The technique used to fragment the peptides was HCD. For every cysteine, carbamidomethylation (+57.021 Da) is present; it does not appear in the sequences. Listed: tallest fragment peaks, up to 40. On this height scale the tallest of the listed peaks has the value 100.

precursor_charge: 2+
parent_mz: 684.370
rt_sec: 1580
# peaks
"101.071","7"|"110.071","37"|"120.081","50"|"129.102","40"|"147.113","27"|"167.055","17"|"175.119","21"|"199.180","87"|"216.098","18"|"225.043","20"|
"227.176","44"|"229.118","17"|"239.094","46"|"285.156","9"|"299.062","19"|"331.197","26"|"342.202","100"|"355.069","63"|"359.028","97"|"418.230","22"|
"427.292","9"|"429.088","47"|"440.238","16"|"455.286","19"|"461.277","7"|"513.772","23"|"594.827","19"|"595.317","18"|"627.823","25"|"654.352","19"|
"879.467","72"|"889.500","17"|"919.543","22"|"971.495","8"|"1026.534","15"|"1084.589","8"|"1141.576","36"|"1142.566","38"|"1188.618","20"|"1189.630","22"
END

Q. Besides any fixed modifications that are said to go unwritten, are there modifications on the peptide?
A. No, none.

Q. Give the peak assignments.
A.
  101.071 immonium Q
  110.071 immonium H
  120.081 immonium F
  129.102 y1-H2O
  147.113 y1
  199.180 a2
  227.176 b2
  229.118 internal-LD
  331.197 y3
  342.202 b3
  418.230 y4
  440.238 y8++
  513.772 y9++
  627.823 y11++
  654.352 y6
  879.467 y8
  1026.534 y9
  1141.576 y10

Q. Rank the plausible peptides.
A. ILDFPQHVSPSK
Chance of being right: 0.99
Not ruled out: nothing close

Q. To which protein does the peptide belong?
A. Thimet oligopeptidase (THOP1, P52888), residues 81 to 92.

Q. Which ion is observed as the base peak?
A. m/z 342.202: b3, the first 3 residues (ILD), charge 1+.

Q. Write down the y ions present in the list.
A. y1, y3, y4, y6, y8, y9, y10 and y11.

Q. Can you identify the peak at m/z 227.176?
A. m/z 227.176 is due to b2, that is, the first 2 residues (IL), charge 1+.